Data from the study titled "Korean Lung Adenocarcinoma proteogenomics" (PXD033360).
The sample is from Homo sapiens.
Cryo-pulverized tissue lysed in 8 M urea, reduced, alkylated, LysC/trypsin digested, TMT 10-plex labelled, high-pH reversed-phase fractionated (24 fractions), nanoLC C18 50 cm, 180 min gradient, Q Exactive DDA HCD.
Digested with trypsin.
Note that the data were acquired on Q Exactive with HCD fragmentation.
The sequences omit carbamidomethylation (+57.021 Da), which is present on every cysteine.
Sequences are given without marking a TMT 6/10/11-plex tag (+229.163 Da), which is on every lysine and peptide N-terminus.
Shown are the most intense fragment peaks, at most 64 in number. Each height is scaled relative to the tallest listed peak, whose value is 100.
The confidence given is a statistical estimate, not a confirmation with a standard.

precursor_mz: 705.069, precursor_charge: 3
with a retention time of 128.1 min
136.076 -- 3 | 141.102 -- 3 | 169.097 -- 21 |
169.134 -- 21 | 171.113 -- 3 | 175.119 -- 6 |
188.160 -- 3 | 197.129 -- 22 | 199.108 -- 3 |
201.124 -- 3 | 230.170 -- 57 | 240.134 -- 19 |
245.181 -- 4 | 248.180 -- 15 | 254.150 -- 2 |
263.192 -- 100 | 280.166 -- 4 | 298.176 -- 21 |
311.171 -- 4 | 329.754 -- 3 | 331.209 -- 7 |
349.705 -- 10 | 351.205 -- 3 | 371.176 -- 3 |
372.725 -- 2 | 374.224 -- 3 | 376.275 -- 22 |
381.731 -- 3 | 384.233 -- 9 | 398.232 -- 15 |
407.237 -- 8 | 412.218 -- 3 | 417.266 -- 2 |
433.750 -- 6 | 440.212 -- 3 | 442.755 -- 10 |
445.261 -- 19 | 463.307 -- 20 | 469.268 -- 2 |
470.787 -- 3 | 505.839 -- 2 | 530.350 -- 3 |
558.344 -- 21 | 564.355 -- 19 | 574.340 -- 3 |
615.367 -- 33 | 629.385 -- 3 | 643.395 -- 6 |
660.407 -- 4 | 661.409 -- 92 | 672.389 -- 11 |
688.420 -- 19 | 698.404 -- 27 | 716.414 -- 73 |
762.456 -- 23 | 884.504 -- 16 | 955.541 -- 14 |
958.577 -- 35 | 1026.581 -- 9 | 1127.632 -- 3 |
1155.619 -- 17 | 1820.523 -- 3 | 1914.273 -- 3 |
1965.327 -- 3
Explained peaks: 376.275 = y1 +K, 463.307 = y2 +S, 564.355 = y3 +T, 661.409 = y4 +P, 331.209 = y4++, 762.456 = y5 +T, 381.731 = y5++, 958.577 = y7 +PV, 374.224 = b2 +GS, 445.261 = b3 +A, 558.344 = b4 +L, 615.367 = b5 +G, 716.414 = b6 +T, 884.504 = b8 +PA, 955.541 = b9 +A, 1026.581 = b10 +A, 1155.619 = b11 +E, 643.395 = y4-H2O, 372.725 = y5-H2O++, 470.787 = y7-H2O++, 698.404 = b6-H2O, 417.266 = a3, 530.350 = a4, 688.420 = a6, 1127.632 = a11, 141.102 = PA-CO internal, 169.097 = PA internal, 169.134 = PV-CO internal, 171.113 = LG internal, 197.129 = PV internal, 199.108 = TP internal, 201.124 = VT internal, 240.134 = PAA internal, 280.166 = PVT-H2O internal, 298.176 = PVT internal, 311.171 = PAAA internal, 440.212 = PAAAE internal, 230.170 = cleaved tag
Peptide call: GSALGTPAAAEPVTPTSK
Assignment confidence: almost certain
PTMs: only the fixed ones; Bonds covered: 14 of 17; From protein: Tyrosine-protein kinase ABL1 (ABL1, P00519); Organism: Homo sapiens; Residues the ladder does not order: G1-S2, P7-A8, P12-V13